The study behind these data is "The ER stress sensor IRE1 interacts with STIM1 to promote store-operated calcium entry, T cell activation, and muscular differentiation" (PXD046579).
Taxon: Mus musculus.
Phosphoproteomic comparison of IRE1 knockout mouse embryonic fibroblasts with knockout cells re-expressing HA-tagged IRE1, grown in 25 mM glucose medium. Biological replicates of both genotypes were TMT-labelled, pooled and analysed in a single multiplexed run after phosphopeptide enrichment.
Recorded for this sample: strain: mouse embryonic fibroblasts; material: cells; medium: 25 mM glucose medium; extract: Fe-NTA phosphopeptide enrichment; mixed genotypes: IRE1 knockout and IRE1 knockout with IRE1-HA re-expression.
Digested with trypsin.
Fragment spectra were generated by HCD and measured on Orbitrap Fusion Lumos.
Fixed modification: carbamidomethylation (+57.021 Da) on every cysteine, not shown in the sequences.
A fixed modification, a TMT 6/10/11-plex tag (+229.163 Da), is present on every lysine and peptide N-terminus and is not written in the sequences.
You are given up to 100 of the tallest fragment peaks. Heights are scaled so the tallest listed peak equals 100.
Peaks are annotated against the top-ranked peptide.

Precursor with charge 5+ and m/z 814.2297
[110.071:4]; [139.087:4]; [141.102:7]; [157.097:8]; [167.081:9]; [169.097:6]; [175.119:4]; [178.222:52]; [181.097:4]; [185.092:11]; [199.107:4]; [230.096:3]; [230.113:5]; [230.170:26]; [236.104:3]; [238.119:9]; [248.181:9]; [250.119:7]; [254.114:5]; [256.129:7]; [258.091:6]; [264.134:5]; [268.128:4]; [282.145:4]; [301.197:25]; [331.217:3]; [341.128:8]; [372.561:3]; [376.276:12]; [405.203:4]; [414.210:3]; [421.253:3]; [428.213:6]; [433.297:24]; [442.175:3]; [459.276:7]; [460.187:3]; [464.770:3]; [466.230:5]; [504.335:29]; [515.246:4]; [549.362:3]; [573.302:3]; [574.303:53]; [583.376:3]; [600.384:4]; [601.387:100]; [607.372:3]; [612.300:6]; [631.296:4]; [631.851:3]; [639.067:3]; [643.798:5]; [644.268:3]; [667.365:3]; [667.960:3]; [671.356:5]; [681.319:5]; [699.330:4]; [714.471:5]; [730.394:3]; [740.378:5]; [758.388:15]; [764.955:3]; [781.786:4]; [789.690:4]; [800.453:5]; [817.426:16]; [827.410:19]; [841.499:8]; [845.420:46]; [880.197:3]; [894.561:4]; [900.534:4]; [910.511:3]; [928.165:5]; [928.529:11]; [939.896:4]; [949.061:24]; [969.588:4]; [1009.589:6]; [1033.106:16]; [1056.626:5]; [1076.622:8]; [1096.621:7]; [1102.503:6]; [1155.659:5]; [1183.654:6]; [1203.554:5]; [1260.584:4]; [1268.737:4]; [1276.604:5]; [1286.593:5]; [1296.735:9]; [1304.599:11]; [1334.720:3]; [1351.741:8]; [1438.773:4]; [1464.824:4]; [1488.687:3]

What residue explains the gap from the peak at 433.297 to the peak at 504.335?
A difference of 71.038 is observed; it matches alanine (A), residue mass 71.037.

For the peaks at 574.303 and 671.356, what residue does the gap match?
Difference 97.053, in line with proline (P) (residue mass 97.053).

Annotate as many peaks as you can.
y1 +K at 376.276, y2 +G at 433.297, y3 +A at 504.335, y4 +P at 601.387, y4++ at 301.197, y5 +I at 714.471, y8 +PSA at 969.588, y9 +S at 1056.626, y11++ +KD at 764.955, y14++ +SAI at 900.534, y15++ +P at 949.061, y17++ +PA at 1033.106, y18++ +S at 1076.622, b1 +T at 331.217, b2 +Q at 459.276, b3 +D at 574.303, b4 +P at 671.356, b5 +S at 758.388, b6 +S at 845.420, b8 +PC at 1102.503, b9 +T at 1203.554, b10 +T at 1304.599, b12 +PS at 1488.687, y4-H2O at 583.376, b5-H2O at 740.378, b6-H2O at 827.410, b10-H2O at 1286.593, a5 at 730.394, a6 at 817.426, a10 at 1276.604, PA-CO internal at 141.102, PS-CO internal at 157.097, PS-H2O internal at 167.081, PA internal at 169.097, TP-H2O internal at 181.097, PS internal at 185.092, TP internal at 199.107, PC-CO internal at 230.096, TQ internal at 230.113, SPA-H2O internal at 238.119, SPA internal at 256.129, PC internal at 258.091, PSP-H2O internal at 264.134, PSP internal at 282.145, PTTQ internal at 428.213, PCTT internal at 460.187, PTTQS internal at 515.246, PSPTTQ internal at 612.300, PCTTPS internal at 644.268, PSAIKD internal at 841.499, intact tag at 230.170

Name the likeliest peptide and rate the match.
{"TQDPSSPCTTPSPTTQSPAPSAIKDSPSAIPAGK": "high, 99%"}